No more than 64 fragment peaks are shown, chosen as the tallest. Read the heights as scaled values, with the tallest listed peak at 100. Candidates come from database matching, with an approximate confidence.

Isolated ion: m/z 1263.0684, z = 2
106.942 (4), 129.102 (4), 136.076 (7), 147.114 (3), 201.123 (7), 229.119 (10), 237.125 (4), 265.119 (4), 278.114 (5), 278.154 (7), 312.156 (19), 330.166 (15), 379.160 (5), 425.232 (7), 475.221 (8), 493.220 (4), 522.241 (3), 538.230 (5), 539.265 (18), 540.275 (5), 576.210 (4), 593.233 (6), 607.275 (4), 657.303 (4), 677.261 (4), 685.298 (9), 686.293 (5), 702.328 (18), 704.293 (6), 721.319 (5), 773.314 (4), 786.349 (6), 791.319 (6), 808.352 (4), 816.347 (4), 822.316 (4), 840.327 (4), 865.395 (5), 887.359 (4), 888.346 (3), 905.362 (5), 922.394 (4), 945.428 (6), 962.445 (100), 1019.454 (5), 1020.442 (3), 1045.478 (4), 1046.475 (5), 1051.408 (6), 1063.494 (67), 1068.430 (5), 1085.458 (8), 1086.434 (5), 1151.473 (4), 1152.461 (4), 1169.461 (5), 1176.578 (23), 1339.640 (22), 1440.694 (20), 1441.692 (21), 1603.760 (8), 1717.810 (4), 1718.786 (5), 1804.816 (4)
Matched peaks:
129.10 → y1-H2O
136.08 → immonium Y
147.11 → y1
201.12 → a2
229.12 → b2
237.13 → internal TY-CO
265.12 → internal TY
278.11 → internal YN
278.15 → y2
312.16 → b3-H2O
330.17 → b3
379.16 → internal TYN
475.22 → b4-H2O
522.24 → y4-NH3
538.23 → internal PYYN
539.27 → y4
607.28 → b5
685.30 → y5-NH3
702.33 → y5
704.29 → b6-NH3
721.32 → b6
791.32 → b7-NH3
808.35 → b7
865.40 → y6
905.36 → b8-NH3
922.39 → b8
945.43 → y7-NH3
962.45 → y7
1045.48 → y8-H2O
1046.48 → y8-NH3
1063.49 → y8
1068.43 → b9-NH3
1085.46 → b9
1169.46 → b10-NH3
1176.58 → y9
1339.64 → y10
1440.69 → y11
1441.69 → y11 13C
1603.76 → y12
1717.81 → y13
1804.82 → y14
Plausible peptides:
  DLTYNNSNYTYITPYYNFMK (confident)
Modified residues: none
Precursor error: -1.4 ppm
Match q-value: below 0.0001
Residues whose order the peaks leave open: D1-L2, Y4-N5, N17-F18

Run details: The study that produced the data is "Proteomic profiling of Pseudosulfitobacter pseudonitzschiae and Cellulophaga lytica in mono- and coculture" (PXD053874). The study's record names Cellulophaga lytica and Pseudosulfitobacter pseudonitzschiae. The protein sample was treated with trypsin for digestion. The instrument in this experiment was Orbitrap Exploris 480; ions were fragmented by HCD.